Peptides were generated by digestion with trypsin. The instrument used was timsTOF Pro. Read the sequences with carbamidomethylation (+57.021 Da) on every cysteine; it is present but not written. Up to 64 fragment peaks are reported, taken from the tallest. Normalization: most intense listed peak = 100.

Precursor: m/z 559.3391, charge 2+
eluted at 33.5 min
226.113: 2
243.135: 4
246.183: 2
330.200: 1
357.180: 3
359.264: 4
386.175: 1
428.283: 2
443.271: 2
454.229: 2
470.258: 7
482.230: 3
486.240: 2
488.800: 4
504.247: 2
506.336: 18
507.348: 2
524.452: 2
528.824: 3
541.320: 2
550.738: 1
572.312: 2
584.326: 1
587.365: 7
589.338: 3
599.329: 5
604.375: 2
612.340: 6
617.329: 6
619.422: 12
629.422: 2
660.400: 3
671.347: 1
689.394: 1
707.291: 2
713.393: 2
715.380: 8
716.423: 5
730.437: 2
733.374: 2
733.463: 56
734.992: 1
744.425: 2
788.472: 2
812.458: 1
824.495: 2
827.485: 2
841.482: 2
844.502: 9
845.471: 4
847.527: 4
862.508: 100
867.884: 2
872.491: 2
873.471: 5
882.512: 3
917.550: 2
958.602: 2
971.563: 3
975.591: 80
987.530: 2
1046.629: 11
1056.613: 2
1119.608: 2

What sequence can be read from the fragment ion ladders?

The precursor m/z of 559.3391 at charge 2+ translates to a neutral mass of 1116.664 Da.

Start at 19.018 (water plus a proton) and follow the y series from the C-terminus:
y2 246.183: +227.165 = maybe K + V; order not shown
y3 359.264: +113.081 = L/I
y4 506.336: +147.072 = F
y5 619.422: +113.086 = L/I
y6 733.463: +114.041 = N
y7 862.508: +129.045 = E
y8 975.591: +113.083 = L/I
y9 1046.629: +71.038 = A
Subtract the last y ion from the whole peptide (MH+): 71.04 = A

Start at 1.007 (a proton) and follow the b series from the N-terminus:
b? 612.340: +611.333 = a gap of unknown composition
b? 872.491: +260.151 = maybe F + L/I; order not shown
b? 971.563: +99.072 = V
Step from the final b ion to the whole peptide (MH+ - H2O): 128.10 = K

Calculated mass 1116.654 Da; matched peptide AALENIFLVK. The steps do not tell L from I, so the letters chosen there are not shown by the ladders.

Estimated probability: 0.99
Peak labels:
- int LE, 243.135
- y2, 246.183
- int LEN, 357.180
- y3, 359.264
- b5-NH3, 482.230
- int ENIF, 504.247
- y4, 506.336
- b6, 612.340
- y5, 619.422
- y6, 733.463
- y7-H2O, 844.502
- y7, 862.508
- b8, 872.491
- b9, 971.563
- y8, 975.591
- y9, 1046.629